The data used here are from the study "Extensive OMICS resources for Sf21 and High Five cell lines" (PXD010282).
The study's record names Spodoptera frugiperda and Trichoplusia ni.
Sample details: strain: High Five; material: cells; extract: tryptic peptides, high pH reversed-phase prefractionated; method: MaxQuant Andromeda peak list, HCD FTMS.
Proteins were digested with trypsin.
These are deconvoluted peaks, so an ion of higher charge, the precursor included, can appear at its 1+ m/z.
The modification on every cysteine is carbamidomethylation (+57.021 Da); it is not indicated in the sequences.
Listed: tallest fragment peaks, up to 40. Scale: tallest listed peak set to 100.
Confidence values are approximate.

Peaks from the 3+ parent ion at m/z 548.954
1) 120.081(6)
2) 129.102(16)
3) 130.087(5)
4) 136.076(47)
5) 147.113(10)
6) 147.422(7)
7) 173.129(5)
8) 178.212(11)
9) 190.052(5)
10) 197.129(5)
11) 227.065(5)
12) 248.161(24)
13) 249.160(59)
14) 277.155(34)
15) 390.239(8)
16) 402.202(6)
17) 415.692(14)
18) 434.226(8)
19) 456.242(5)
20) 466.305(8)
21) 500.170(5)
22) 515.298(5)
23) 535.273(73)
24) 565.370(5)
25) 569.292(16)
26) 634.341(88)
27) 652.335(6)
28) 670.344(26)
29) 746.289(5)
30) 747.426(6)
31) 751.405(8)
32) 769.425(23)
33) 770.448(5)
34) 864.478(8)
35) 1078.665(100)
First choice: YILYGSSNIVTGETK [0.99]
Bond coverage: 8 of 14
Observed mass: 1643.840 Da
Stretches of unproven order: Y1-I2, Y4-N8, G12-E13
Peak identities: 129.102 is y1-H2O+, 130.087 is y1-NH3+, 136.076 is imm(Y), 147.113 is y1+, 248.161 is y2+, 249.160 is a2+, 277.155 is b2+, 390.239 is b3+, 434.226 is y4+, 535.273 is y5+, 634.341 is y6+, 747.426 is y7+